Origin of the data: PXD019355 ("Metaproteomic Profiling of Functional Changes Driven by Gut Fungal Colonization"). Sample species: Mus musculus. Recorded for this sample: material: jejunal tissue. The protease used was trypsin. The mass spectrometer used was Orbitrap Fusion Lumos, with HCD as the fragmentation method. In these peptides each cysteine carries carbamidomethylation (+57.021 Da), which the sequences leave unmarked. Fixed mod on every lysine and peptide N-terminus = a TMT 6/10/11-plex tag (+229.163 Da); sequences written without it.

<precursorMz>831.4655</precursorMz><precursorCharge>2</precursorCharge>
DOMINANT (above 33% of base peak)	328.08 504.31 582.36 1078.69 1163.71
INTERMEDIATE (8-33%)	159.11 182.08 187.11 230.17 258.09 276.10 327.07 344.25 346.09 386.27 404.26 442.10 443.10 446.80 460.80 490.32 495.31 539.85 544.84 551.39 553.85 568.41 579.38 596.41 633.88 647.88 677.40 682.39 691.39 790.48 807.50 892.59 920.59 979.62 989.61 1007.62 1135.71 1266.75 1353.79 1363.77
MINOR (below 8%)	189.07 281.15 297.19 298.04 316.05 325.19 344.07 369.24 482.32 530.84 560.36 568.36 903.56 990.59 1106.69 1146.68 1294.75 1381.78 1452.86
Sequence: RPIPGGLSVGMSVY, 0.99
Elemental formula: C72[13C]4H125N18[15N]O20S
Mass error: -0.5 ppm
Bond coverage: 10 of 13
Organism: Mus musculus
Precursor neutral mass: 1660.916 Da
Termini: one end was not made by the enzyme
Order not shown by the fragments: P2-I3, P4-G6
Fragment matches: y1 182.08, y2 281.15, b1 386.27, b3 596.41, b6 807.50, b7 920.59, b7++ 460.80, b8 1007.62, b8++ 504.31, b9 1106.69, b9++ 553.85, b10 1163.71, b10++ 582.36, b11 1294.75, b11++ 647.88, b12 1381.78, b12++ 691.39, b3-NH3 579.38, b6-NH3 790.48, b7-NH3 903.56, b8-H2O 989.61, b8-NH3 990.59, b8-H2O++ 495.31, b9-H2O++ 544.84, b10-NH3 1146.68, b12-H2O 1363.77, b12-H2O++ 682.39, a3 568.41, a7 892.59, a8 979.62, a9 1078.69, a10 1135.71, a11 1266.75, a12 1353.79, internal SV-CO 159.11, internal SV 187.11, internal GM 189.07, internal GMS-H2O 258.09, internal GMS 276.10, internal IPGG 325.19, cleaved tag 230.17